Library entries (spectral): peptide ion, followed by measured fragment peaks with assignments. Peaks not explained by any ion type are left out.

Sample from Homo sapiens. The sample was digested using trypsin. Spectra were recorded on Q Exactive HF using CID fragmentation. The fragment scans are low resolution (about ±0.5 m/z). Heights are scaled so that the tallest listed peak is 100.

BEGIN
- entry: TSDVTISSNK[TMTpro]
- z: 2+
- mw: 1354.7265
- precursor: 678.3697
mz | RA | assignment
304.16 | 5 | b3
375.25 | 4 | a4
403.22 | 6 | b4
451.36 | 23 | y1
486.19 | 9 | b5-18
504.28 | 7 | b5
565.38 | 28 | y2
566.39 | 3 | y2+i
589.35 | 4 | a6
599.33 | 37 | b6-18
600.32 | 5 | b6-18+i
617.31 | 22 | b6
618.32 | 4 | b6+i
652.32 | 39 | y3
653.47 | 4 | y3+i
669.35 | 15 | p-18^2
686.36 | 5 | b7-18
704.38 | 5 | b7
721.39 | 3 | y4-18
739.44 | 100 | y4
740.44 | 12 | y4+i
773.38 | 7 | b8-18
791.37 | 4 | b8
852.47 | 24 | y5
853.46 | 3 | y5+i
887.39 | 5 | b9-18
905.40 | 5 | b9
953.53 | 23 | y6
954.55 | 3 | y6+i
END
P(correct): 0.99